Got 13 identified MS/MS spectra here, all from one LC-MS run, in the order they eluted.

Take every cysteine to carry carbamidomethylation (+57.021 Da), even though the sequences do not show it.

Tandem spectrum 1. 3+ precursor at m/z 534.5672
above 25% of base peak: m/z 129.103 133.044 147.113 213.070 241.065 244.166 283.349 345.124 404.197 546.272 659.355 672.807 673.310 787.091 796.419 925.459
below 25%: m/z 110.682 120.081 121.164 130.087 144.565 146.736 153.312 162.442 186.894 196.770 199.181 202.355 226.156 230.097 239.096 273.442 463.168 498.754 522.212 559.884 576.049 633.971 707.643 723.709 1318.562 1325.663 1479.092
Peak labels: 147.113: y1 +K, 244.166: y2 +P, 404.197: y3 +C, 546.272: y5 +AA, 659.355: y6 +L, 796.419: y7 +H, 925.459: y8 +E, 498.754: y9++ +A, 672.807: y12++ +SCT, 345.124: b3 +CPS, 129.103: y1-H2O, 130.087: y1-NH3, 226.156: y2-H2O, 463.168: b8-H2O++, 133.044: a1, 230.097: a2, 673.310: y12++ M+1
Best candidate: CPSCTAEHLAACPK
How sure: 0.99
Theoretical neutral mass: 1600.6796 Da
Precursor mass error: +0.1 ppm
Measured neutral mass: 1600.680 Da

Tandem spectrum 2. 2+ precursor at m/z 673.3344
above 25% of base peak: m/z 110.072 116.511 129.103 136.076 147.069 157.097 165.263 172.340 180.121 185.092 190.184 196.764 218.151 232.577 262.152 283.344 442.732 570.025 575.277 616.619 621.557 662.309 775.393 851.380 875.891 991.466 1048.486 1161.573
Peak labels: 262.152: y2 +SR, 575.277: y5 +PSE, 662.309: y6 +S, 775.393: y7 +L, 991.466: y9 +SE, 1048.486: y10 +G, 1161.573: y11 +L, 185.092: b2 +SP, 157.097: a2
Best candidate: SPLGSELSPSESR
How sure: 0.99
Theoretical neutral mass: 1344.6521 Da
Precursor mass error: +1.6 ppm
Measured neutral mass: 1344.654 Da

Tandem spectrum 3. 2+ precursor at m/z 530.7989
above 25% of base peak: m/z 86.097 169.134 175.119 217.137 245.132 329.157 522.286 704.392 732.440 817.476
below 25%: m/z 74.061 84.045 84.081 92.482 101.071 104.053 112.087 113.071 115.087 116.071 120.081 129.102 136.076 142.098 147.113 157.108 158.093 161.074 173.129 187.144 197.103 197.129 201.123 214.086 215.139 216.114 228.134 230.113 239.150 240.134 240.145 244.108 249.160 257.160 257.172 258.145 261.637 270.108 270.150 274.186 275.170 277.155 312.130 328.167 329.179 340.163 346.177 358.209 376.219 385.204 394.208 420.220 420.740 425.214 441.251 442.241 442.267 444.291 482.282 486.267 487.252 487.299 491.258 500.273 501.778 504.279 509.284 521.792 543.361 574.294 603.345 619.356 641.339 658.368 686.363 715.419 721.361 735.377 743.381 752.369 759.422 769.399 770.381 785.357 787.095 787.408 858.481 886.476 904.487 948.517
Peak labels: 175.119: y1 +R, 274.186: y2 +V, 619.356: y5 +PFT, 732.440: y6 +L, 904.487: y8 +GD, 329.157: b3 +RGD, 442.241: b4 +L, 270.150: b5++ +P, 686.363: b6 +F, 787.408: b7 +T, 394.208: b7++, 886.476: b8 +V, 157.108: y1-H2O, 158.093: y1-NH3, 257.160: y2-NH3, 358.209: y3-NH3, 715.419: y6-NH3, 197.103: b2-NH3, 312.130: b3-NH3, 425.214: b4-NH3, 261.637: b5-NH3++, 769.399: b7-H2O, 770.381: b7-NH3, 385.204: b7-H2O++, 658.368: a6, 858.481: a8, 521.792: precursor-H2O++, 522.286: precursor-NH3++, 173.129: TV-CO internal, 201.123: TV internal, 328.167: PFT-H2O internal, 346.177: PFT internal, 74.061: immonium T, 86.097: immonium L/I, 112.087: immonium R-NH3, 120.081: immonium F
Best candidate: RGDLPFTVR
How sure: 0.99
Theoretical neutral mass: 1059.5825 Da
Precursor mass error: +0.7 ppm
Measured neutral mass: 1059.583 Da

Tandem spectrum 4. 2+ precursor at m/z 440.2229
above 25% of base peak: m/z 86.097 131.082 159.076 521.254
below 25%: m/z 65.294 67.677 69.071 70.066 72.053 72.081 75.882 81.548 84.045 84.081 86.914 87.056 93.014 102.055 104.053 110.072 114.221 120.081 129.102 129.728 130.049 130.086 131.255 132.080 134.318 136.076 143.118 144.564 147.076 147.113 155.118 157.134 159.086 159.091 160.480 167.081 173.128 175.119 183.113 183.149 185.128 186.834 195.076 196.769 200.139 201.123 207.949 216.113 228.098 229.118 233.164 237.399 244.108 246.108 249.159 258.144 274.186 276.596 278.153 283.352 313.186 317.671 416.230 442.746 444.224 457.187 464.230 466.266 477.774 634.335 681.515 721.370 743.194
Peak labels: 147.113: y1 +K, 278.153: y2 +M, 464.230: y3 +W, 521.254: y4 +G, 634.335: y5 +I, 317.671: y5++, 721.370: y6 +S, 159.076: b2 +SA, 246.108: b3 +S, 129.102: y1-H2O, 130.086: y1-NH3, 228.098: b3-H2O, 131.082: a2, 173.128: SI-CO internal, 183.113: SI-H2O internal, 201.123: SI internal, 216.113: GW-CO internal, 244.108: GW internal, 258.144: SIG internal, 444.224: SIGW internal, 84.081: immonium K-NH3, 86.097: immonium L/I, 104.053: immonium M, 159.091: immonium W
Best candidate: SASIGWMK
How sure: 0.99
Theoretical neutral mass: 878.4320 Da
Precursor mass error: -0.9 ppm
Measured neutral mass: 878.431 Da

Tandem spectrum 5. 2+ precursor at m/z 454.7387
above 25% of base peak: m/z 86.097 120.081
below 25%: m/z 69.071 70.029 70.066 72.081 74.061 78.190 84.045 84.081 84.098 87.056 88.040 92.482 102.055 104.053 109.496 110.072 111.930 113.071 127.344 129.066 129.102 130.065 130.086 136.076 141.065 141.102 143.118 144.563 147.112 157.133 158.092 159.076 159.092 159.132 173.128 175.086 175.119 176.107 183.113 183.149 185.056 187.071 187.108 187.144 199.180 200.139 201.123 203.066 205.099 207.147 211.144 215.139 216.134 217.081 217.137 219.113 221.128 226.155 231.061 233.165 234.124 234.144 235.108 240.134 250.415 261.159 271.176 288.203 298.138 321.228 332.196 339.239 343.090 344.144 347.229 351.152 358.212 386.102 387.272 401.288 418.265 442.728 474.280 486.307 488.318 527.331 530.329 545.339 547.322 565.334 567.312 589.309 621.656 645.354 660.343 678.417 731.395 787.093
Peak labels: 147.112: y1 +K, 234.144: y2 +S, 347.229: y3 +I, 418.265: y4 +A, 565.334: y5 +F, 678.417: y6 +I, 231.061: b2 +DD, 344.144: b3 +I, 129.102: y1-H2O, 130.086: y1-NH3, 216.134: y2-H2O, 201.123: y4-NH3++, 547.322: y5-H2O, 88.040: a1, 203.066: a2, 219.113: FA internal, 233.165: IF-CO internal, 261.159: IF internal, 332.196: IFA internal, 84.081: immonium K-NH3, 86.097: immonium L/I, 120.081: immonium F
Best candidate: DDIFAISK
How sure: 0.99
Theoretical neutral mass: 907.4651 Da
Precursor mass error: -2.5 ppm
Measured neutral mass: 907.463 Da
Another precursor seems to contribute: KPLFFGEGTVLR [z=3] - 175.119: y1, 226.155: b2, 288.203: y2, 339.239: b3, 387.272: y3, 486.307: b4, 488.318: y4, 545.339: y5

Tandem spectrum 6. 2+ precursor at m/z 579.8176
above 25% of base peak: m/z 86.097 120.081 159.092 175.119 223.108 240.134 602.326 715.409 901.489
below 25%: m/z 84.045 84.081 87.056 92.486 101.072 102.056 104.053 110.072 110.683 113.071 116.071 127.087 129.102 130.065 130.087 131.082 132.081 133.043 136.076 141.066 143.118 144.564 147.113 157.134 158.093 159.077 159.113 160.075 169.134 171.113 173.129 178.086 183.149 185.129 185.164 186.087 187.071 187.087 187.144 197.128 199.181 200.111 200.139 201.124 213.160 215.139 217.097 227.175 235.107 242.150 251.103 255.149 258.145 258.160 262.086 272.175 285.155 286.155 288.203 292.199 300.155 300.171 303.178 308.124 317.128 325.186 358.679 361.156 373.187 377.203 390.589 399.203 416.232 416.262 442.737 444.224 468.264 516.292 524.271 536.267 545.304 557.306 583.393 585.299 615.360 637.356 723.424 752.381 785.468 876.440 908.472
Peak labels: 175.119: y1 +R, 303.178: y2 +Q, 416.262: y3 +L, 545.304: y4 +E, 602.326: y5 +G, 715.409: y6 +L, 901.489: y7 +W, 159.077: b2 +AS, 258.145: b3 +V, 444.224: b4 +W, 557.306: b5 +L, 158.093: y1-NH3, 585.299: y5-NH3, 442.737: y7-NH3++, 141.066: b2-H2O, 240.134: b3-H2O, 131.082: a2, 416.232: a4, 143.118: LG-CO internal, 171.113: LG internal, 187.071: GE internal, 242.150: LQ internal, 258.160: VW-CO internal, 272.175: WL-CO internal, 286.155: VW internal, 300.155: LGE internal, 300.171: WL internal, 373.187: SVW internal, 84.045: immonium E-H2O, 86.097: immonium L/I, 101.072: immonium Q, 102.056: immonium E, 159.092: immonium W
Best candidate: ASVWLGELQR
How sure: 0.99
Theoretical neutral mass: 1157.6193 Da
Precursor mass error: +1.2 ppm
Measured neutral mass: 1157.621 Da

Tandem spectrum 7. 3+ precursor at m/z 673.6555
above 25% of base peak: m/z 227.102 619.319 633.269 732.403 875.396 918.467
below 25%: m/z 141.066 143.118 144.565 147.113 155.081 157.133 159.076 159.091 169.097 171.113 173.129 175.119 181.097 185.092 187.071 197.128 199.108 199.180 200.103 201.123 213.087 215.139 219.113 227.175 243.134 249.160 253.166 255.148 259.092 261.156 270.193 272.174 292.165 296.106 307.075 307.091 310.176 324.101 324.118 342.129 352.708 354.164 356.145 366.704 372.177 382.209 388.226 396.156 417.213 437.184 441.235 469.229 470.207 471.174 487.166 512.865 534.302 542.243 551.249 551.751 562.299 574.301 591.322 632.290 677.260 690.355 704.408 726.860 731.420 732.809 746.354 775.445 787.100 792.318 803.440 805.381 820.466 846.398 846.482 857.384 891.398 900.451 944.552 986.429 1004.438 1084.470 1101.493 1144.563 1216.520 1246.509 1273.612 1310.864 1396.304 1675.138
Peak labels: 147.113: y1 +K, 310.176: y2 +Y, 470.207: y3 +C, 633.269: y4 +Y, 746.354: y5 +I, 875.396: y6 +E, 1004.438: y7 +E, 1101.493: y8 +P, 551.249: y8++, 1216.520: y9 +D, 270.193: b2 +LR, 562.299: b4 +EY, 619.319: b5 +G, 732.403: b6 +I, 366.704: b6++, 803.440: b7 +A, 918.467: b8 +D, 1144.563: b10 +PE, 1273.612: b11 +E, 292.165: y2-H2O, 857.384: y6-H2O, 986.429: y7-H2O, 1084.470: y8-NH3, 542.243: y8-H2O++, 253.166: b2-NH3, 382.209: b3-NH3, 900.451: b8-H2O, 846.398: b14-H2O++, 534.302: a4, 591.322: a5, 704.408: a6, 775.445: a7, 143.118: GI-CO internal, 159.076: AD-CO internal, 171.113: GI internal, 185.092: DP-CO internal, 187.071: AD internal, 199.108: PE-CO internal, 213.087: DP internal, 215.139: EI-CO internal, 227.102: PE internal, 243.134: EI internal, 259.092: EE internal, 296.106: YC-CO internal, 324.101: YC internal, 324.118: DPE-H2O internal, 342.129: DPE internal, 354.164: EEI-H2O internal, 356.145: PEE internal, 372.177: EEI internal, 437.184: IYC internal, 469.229: PEEI internal, 471.174: DPEE internal, 487.166: YCY internal, 632.290: PEEIY internal, 792.318: PEEIYC internal, 551.751: y8++ M+1
Best candidate: LREYGIADPEEIYCYK
How sure: 0.99
Theoretical neutral mass: 2017.9455 Da
Precursor mass error: -0.4 ppm
Measured neutral mass: 2017.945 Da

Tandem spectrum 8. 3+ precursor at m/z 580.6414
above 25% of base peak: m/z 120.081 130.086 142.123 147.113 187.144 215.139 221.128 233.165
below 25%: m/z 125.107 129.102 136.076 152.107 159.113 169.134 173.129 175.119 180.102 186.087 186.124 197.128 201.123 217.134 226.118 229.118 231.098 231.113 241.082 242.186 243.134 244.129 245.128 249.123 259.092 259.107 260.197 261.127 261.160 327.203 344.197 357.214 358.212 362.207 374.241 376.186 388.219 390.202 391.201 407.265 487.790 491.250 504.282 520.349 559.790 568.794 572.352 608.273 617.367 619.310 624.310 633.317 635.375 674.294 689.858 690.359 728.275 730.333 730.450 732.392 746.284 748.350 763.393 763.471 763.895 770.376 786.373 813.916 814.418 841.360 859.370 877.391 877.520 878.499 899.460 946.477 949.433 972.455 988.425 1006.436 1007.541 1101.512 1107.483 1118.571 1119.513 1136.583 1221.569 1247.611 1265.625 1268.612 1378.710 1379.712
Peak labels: 147.113: y1 +K, 260.197: y2 +I, 407.265: y3 +F, 520.349: y4 +L, 635.375: y5 +D, 763.471: y6 +K, 878.499: y7 +D, 1007.541: y8 +E, 1136.583: y9 +E, 568.794: y9++, 1265.625: y10 +E, 633.317: y10++, 1378.710: y11 +L, 689.858: y11++, 763.393: y12++ +F, 813.916: y13++ +T, 215.139: b2 +LT, 362.207: b3 +F, 129.102: y1-H2O, 130.086: y1-NH3, 242.186: y2-H2O, 617.367: y5-H2O, 1118.571: y9-H2O, 559.790: y9-H2O++, 1247.611: y10-H2O, 624.310: y10-H2O++, 197.128: b2-H2O, 344.197: b3-H2O, 187.144: a2, 201.123: DL-CO internal, 221.128: TF-CO internal, 229.118: DL internal, 231.098: EE-CO internal, 231.113: TF-H2O internal, 233.165: FL-CO internal, 241.082: EE-H2O internal, 243.134: LE internal, 244.129: DK internal, 249.123: TF internal, 259.092: EE internal, 261.160: FL internal, 357.214: KDL internal, 374.241: LFI internal, 376.186: DLF internal, 390.202: FLE internal, 491.250: TFLE internal, 504.282: KDLF internal, 120.081: immonium F, 690.359: y11++ M+1, 763.895: y12++ M+1, 814.418: y13++ M+1, 1379.712: y11 M+1
Best candidate: LTFLEEEDKDLFIK
How sure: 0.99
Theoretical neutral mass: 1738.9029 Da
Precursor mass error: -0.3 ppm
Measured neutral mass: 1738.902 Da

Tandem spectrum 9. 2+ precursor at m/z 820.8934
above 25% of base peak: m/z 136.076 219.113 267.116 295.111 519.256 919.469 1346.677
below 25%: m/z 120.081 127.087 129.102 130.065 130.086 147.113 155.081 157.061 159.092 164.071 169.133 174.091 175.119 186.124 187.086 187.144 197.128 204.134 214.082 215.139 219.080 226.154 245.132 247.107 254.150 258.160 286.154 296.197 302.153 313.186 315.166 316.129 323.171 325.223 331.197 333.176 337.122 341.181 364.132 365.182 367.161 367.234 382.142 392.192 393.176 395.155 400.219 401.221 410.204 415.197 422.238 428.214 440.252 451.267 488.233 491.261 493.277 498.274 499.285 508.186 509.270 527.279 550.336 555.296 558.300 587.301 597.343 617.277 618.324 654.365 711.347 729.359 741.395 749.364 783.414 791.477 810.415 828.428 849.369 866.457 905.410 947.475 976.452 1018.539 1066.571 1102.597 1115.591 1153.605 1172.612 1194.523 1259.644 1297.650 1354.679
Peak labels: 147.113: y1 +K, 204.134: y2 +G, 333.176: y3 +E, 519.256: y4 +W, 618.324: y5 +V, 749.364: y6 +M, 919.469: y8 +VA, 1018.539: y9 +V, 1115.591: y10 +P, 558.300: y10++, 1172.612: y11 +G, 1259.644: y12 +S, 1346.677: y13 +S, 295.111: b2 +YM, 382.142: b3 +S, 129.102: y1-H2O, 130.086: y1-NH3, 186.124: y2-H2O, 315.166: y3-H2O, 364.132: b3-H2O, 508.186: b5-H2O, 267.116: a2, 127.087: GP-CO internal, 155.081: GP internal, 169.133: PV-CO internal, 197.128: PV internal, 219.080: MS internal, 254.150: GPV internal, 258.160: VW-CO internal, 286.154: VW internal, 296.197: PVV internal, 302.153: VAM internal, 316.129: WE internal, 341.181: SGPV internal, 367.234: PVVA internal, 401.221: VVAM internal, 415.197: VWE internal, 488.233: AMVW internal, 498.274: PVVAM internal, 597.343: PVVAMV internal, 136.076: immonium Y, 159.092: immonium W
Best candidate: YMSSGPVVAMVWEGK
How sure: 0.99
Theoretical neutral mass: 1639.7738 Da
Precursor mass error: -1.0 ppm
Measured neutral mass: 1639.772 Da

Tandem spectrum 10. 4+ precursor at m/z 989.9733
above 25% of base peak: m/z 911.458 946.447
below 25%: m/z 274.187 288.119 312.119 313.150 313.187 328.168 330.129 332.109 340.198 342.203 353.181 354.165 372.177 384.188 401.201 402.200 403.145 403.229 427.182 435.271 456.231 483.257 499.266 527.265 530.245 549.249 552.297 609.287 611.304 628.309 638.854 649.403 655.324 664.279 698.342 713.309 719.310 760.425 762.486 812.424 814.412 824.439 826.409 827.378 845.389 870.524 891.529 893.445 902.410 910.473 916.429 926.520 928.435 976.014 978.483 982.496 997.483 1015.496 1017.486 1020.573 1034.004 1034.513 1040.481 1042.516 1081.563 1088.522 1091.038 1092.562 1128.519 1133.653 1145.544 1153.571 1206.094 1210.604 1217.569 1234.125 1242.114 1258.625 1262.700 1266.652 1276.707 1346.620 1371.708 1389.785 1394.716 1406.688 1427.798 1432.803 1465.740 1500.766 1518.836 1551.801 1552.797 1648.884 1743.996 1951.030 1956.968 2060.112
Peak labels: 549.249: y5, 664.279: y6 +D, 946.447: y9 +PGK, 1017.486: y10 +A, 1088.522: y11 +A, 1145.544: y12 +G, 1258.625: y13 +L, 1371.708: y14 +L, 1500.766: y15 +E, 978.483: y19++, 1042.516: y20++ +Q, 1206.094: y23++ +PMV, 845.389: b8, 902.410: b9 +G, 1015.496: b10 +L, 1217.569: b12 +MA, 1346.620: b13 +E, 402.200: y4-H2O, 928.435: y9-H2O, 1034.004: y20-NH3++, 611.304: b6-H2O, 698.342: b7-H2O, 827.378: b8-H2O, 997.483: b10-H2O, 1128.519: b11-H2O, 288.119: ASE internal, 312.119: AEE-H2O internal, 313.187: LGAA internal, 328.168: PMV internal, 330.129: AEE internal, 354.165: ELE-H2O internal, 372.177: ELE internal, 401.201: ASEL internal, 403.145: ESEG internal, 427.182: EEAP internal, 456.231: PMVQ internal, 527.265: PMVQA internal, 655.324: PMVQAQ internal, 1034.513: y20-NH3++ M+1
Best candidate: VASELESEGLMAEEAPMVQAQQQELLGAAPGKDEADSK
How sure: 0.90
Theoretical neutral mass: 3955.8667 Da
Precursor mass error: -0.7 ppm
Measured neutral mass: 3955.864 Da

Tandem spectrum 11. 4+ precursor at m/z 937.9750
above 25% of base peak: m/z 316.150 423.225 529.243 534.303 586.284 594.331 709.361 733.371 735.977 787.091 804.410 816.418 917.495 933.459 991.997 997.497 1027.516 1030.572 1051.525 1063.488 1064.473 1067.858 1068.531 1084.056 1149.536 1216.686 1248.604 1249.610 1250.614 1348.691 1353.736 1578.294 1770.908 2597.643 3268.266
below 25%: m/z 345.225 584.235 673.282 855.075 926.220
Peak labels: 733.371: y6, 804.410: y7 +A, 917.495: y8 +I, 1030.572: y9 +L, 1216.686: y11 +SV, 1353.736: y12 +H, 1770.908: y16, 991.997: y18++ +PD, 1027.516: y19++ +A, 1084.056: y20++ +I, 997.497: b9, 1068.531: b10 +A, 423.225: PLPD internal, 673.282: PDPYEA internal
Best candidate: GKPLPDPYEASQDLAIAPDMTNAHSVLIASEEQLK
How sure: 0.90
Theoretical neutral mass: 3747.8666 Da
Precursor mass error: +1.2 ppm
Measured neutral mass: 3747.871 Da

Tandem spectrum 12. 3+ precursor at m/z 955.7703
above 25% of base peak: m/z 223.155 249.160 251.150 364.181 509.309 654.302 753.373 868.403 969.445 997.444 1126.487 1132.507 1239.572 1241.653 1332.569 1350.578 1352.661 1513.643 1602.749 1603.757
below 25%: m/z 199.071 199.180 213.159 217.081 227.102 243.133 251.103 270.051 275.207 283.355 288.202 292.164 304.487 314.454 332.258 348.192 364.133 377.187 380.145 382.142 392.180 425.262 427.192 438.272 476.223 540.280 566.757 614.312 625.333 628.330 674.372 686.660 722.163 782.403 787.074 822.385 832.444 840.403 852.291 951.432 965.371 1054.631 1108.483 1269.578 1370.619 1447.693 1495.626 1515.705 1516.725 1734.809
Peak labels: 275.207: y2 +KK, 438.272: y3 +Y, 509.309: y4 +A, 868.403: y7 +DED, 997.444: y8 +E, 1126.487: y9 +E, 1239.572: y10 +L, 1352.661: y11 +L, 1602.749: y13 +SY, 251.150: b2 +HI, 654.302: b6, 753.373: b7 +V, 377.187: b7++, 840.403: b8 +S, 969.445: b9 +E, 1132.507: b10 +Y, 566.757: b10++, 1350.578: b12 +MS, 1513.643: b13 +Y, 1108.483: y9-H2O, 364.181: b3-H2O, 822.385: b8-H2O, 951.432: b9-H2O, 476.223: b9-H2O++, 1332.569: b12-H2O, 1495.626: b13-H2O, 223.155: a2, 199.071: SE-H2O internal, 217.081: SE internal, 243.133: LE internal, 251.103: SY internal, 292.164: YK internal, 364.133: YMS-H2O internal, 380.145: SEY internal, 382.142: YMS internal, 1603.757: y13 M+1
Best candidate: HIMGTNVSEYMSYLLEEDEDAYKK
How sure: 0.99
Theoretical neutral mass: 2864.2885 Da
Precursor mass error: +0.2 ppm
Measured neutral mass: 2864.289 Da

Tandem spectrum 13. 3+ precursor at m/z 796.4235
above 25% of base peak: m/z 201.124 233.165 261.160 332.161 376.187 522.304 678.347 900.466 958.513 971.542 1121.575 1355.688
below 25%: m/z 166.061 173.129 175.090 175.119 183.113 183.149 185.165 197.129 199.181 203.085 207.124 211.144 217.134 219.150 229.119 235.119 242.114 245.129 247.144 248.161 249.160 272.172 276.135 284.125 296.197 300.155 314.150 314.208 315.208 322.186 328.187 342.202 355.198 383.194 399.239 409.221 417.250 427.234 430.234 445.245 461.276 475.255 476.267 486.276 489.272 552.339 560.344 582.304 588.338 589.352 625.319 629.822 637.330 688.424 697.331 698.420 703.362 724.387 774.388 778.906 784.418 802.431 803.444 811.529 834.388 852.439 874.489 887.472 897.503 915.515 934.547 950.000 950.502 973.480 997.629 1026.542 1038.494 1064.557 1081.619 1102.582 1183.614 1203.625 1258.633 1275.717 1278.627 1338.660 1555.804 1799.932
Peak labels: 175.119: y1 +R, 322.186: y2 +F, 409.221: y3 +S, 522.304: y4 +I, 637.330: y5 +D, 774.388: y6 +H, 887.472: y7 +L, 958.513: y8 +A, 1121.575: y9 +Y, 1258.633: y10 +H, 629.822: y10++, 1355.688: y11 +P, 678.347: y11++, 1555.804: y13 +SL, 1799.932: y15 +PF, 900.466: y15++, 950.000: y16++ +V, 261.160: b2 +FL, 376.187: b3 +D, 489.272: b4 +I, 588.338: b5 +V, 1338.660: y11-NH3, 233.165: a2, 461.276: a4, 560.344: a5, 173.129: SL-CO internal, 183.113: SL-H2O internal, 183.149: LP-CO internal, 197.129: VP internal, 201.124: SL internal, 207.124: PH-CO internal, 211.144: LP internal, 217.134: PF-CO internal, 229.119: LD internal, 235.119: PH internal, 245.129: PF internal, 314.150: PFS-H2O internal, 328.187: DIV internal, 332.161: PFS internal, 342.202: LDI internal, 445.245: PFSL internal, 582.304: PHYAL internal, 950.502: y16++ M+1
Best candidate: FLDIVPFSLPHYALHDISFR
How sure: 0.99
Theoretical neutral mass: 2386.2474 Da
Precursor mass error: +0.5 ppm
Measured neutral mass: 2386.249 Da

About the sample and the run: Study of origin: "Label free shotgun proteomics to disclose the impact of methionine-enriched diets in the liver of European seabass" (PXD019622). Sample species: Dicentrarchus labrax. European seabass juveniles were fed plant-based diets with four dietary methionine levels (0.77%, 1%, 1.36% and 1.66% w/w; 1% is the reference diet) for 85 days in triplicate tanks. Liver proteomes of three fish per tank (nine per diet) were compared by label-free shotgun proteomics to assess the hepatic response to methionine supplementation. The sample: material: liver; time: 85 days of feeding. Peptides were generated by digestion with trypsin. Measurements were performed with Q Exactive as the instrument.